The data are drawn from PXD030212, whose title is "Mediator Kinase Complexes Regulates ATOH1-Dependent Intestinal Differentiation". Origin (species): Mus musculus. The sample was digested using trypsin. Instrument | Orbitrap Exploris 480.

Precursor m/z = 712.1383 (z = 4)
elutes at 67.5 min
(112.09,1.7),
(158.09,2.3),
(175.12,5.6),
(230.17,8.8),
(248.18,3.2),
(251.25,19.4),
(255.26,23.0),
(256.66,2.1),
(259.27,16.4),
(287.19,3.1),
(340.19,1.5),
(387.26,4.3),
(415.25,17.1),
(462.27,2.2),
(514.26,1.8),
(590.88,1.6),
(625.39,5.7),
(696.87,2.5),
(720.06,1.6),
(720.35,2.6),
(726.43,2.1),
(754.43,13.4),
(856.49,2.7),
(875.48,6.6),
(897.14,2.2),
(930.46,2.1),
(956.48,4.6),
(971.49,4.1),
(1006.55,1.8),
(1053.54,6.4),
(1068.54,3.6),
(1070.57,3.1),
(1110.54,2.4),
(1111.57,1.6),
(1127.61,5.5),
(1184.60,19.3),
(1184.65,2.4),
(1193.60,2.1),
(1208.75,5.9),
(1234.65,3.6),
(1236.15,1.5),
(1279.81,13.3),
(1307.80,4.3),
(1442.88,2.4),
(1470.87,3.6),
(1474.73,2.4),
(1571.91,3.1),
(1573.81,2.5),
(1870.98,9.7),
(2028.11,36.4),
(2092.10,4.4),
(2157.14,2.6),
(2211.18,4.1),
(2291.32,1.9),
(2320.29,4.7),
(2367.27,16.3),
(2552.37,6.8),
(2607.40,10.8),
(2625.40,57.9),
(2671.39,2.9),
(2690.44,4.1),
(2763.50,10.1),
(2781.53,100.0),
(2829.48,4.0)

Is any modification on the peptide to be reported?
Yes, list a TMT 6/10/11-plex tag on the N-terminus, a TMT 6/10/11-plex tag on K7 and oxidation on M11.

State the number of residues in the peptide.
21 residues.

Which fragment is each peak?
175.12 y1
462.27 y4
720.35 y6
1070.57 y9
2092.10 y16
287.19 b1
415.25 b2
625.39 b4
754.43 b5
1208.75 b7
1307.80 b8
1470.87 b9
1571.91 b10
2671.39 b20
158.09 y1-NH3
956.48 y8-NH3
1053.54 y9-NH3
1110.54 y10-NH3
1474.73 y13-CH4SO
2028.11 y16-CH4SO
2157.14 y17-CH4SO
2367.27 y19-CH4SO
387.26 a2
726.43 a5
1279.81 a8
1442.88 a9
340.19 int. PLE
112.09 imm(R-NH3)
230.17 whole tag

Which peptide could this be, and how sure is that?
[TMT6plex]-GQPLEPK[TMT6plex]VYTM[Oxidation]GPPREELSSR
P(correct): 0.99

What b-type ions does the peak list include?
b1, b2, b4, b5, b7, b8, b9, b10 and b20.

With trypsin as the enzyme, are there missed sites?
Yes, 2: after K7 and R15.